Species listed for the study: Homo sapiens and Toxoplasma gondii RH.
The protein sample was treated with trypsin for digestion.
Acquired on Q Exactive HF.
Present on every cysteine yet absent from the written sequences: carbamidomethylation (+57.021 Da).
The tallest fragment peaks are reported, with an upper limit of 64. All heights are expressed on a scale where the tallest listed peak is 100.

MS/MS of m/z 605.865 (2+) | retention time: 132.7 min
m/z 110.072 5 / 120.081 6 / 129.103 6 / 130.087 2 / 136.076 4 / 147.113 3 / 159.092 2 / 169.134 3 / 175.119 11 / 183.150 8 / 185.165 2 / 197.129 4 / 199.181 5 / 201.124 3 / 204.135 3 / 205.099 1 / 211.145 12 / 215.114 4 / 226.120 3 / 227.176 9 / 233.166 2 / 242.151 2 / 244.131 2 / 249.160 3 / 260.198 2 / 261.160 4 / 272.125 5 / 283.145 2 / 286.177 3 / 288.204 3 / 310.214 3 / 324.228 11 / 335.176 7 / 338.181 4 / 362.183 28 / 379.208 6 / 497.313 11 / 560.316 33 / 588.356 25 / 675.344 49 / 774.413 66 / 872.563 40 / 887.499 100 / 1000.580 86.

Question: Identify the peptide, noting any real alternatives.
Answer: LPLLVDSGQLR
Confidence in the match: 0.99

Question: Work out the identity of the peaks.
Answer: y8 887.499; y9 1000.580; y7 774.413; y6 675.344; y5 560.316; b2 211.145; b3 324.228; y1 175.119; LL internal 227.176; a2 183.150; LL-CO internal 199.181; y2 288.204; QL internal 242.151

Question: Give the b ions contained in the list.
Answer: b2 and b3.

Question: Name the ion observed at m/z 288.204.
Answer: That's y2 at m/z 288.204, in other words the last 2 residues (LR), charge 1+.